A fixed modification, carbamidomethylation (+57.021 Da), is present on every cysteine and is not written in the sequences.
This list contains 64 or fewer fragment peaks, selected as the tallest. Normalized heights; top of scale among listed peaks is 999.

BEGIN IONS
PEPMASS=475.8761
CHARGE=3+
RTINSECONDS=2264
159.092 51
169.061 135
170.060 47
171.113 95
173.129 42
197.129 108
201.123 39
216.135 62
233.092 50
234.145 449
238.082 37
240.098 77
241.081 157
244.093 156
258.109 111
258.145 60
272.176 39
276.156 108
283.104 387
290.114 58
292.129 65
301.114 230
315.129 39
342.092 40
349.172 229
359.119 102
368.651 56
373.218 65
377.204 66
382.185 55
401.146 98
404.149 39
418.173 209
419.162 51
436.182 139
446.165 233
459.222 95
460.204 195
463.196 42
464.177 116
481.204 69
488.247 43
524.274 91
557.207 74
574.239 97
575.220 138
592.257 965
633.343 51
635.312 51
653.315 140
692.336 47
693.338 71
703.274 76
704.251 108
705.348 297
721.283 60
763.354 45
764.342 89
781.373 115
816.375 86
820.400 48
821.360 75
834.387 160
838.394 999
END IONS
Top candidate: EGNYQEIDQDSK
Posterior probability: 99%
Calculated monoisotopic mass: 1424.6056 Da
Matched intensity: 54%
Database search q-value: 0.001
Source protein: Carboxylic ester hydrolase (RvY_03940-1, A0A1D1UT99)
Residues: 513-524
Residues whose order the peaks leave open: E1-N3, D8-Q9, S11-K12
Annotated peaks: 169.061 b2-H2O+; 216.135 y2-H2O+; 234.145 y2+; 240.098 internal-QE-H2O; 244.093 internal-DQ; 258.109 internal-QE; 283.104 b3-H2O+; 292.129 internal-YQ; 301.114 b3+; 349.172 y3+; 359.119 internal-DQD; 436.182 a4+; 446.165 b4-H2O+; 459.222 y4-H2O+; 460.204 y4-NH3+; 463.196 internal-GNYQ; 464.177 b4+; 592.257 y5+; 703.274 b6-H2O+; 704.251 b6-NH3+; 705.348 y6+; 721.283 b6+; 816.375 y7-H2O+; 834.387 y7+

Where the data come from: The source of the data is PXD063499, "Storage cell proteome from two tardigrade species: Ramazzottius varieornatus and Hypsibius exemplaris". Species listed for the study: Ramazzottius varieornatus and Hypsibius exemplaris. Recorded for this sample: material: storage cells; treatment: starved 48 h. Enzyme used for proteolysis: trypsin. Mass spectrometer: Orbitrap Exploris 480. Fragmentation method: HCD.